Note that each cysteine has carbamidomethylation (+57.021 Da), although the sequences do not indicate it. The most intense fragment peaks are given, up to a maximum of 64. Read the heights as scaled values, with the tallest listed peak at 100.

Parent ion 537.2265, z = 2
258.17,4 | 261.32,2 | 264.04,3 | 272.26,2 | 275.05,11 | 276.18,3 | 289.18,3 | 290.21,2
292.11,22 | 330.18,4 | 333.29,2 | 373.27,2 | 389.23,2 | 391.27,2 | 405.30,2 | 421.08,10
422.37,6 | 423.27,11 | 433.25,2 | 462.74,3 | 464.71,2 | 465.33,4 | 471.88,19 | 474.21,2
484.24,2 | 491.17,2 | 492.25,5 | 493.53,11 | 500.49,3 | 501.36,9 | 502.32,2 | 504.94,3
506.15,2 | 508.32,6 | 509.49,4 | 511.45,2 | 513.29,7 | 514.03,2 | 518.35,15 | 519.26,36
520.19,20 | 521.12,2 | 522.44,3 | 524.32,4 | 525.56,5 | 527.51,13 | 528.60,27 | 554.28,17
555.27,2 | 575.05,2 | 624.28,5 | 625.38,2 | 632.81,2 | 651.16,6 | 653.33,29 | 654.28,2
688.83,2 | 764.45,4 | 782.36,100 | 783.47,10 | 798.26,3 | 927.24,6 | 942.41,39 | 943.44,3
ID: MCEVMFEK
Posterior probability: 0.99
PTMs: only the fixed ones | Molecular formula: C45H72N10O14S3 | Error: -0.7 ppm | Bond coverage: 7 of 7 | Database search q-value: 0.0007 | From protein: Actin-related protein 2 (ARP2, P32381) | Observed mass: 1072.438 Da
Assignments: 258.17 is y_2-H2O, 264.04 is a_2, 275.05 is b_2-NH3, 276.18 is y_2, 292.11 is b_2, 421.08 is b_3, 423.27 is y_3, 471.88 is y_7 2+, 520.19 is b_4, 521.12 is b_4 isotope, 554.28 is y_4, 555.27 is y_4 isotope, 651.16 is b_5, 653.33 is y_5, 654.28 is y_5 isotope, 764.45 is y_6-H2O, 782.36 is y_6, 783.47 is y_6 isotope, 798.26 is b_6, 927.24 is b_7, 942.41 is y_7, 943.44 is y_7 isotope

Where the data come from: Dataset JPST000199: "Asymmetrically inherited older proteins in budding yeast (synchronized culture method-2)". Sample organism: Saccharomyces cerevisiae. Conditions of this sample: run type: fraction series; material: daughter cells; time: one synchronized cell cycle from virgin G1 cells; fraction: 5. Proteolytic enzyme: trypsin. The instrument used was LTQ Orbitrap. The fragment scans are low resolution (about ±0.5 m/z).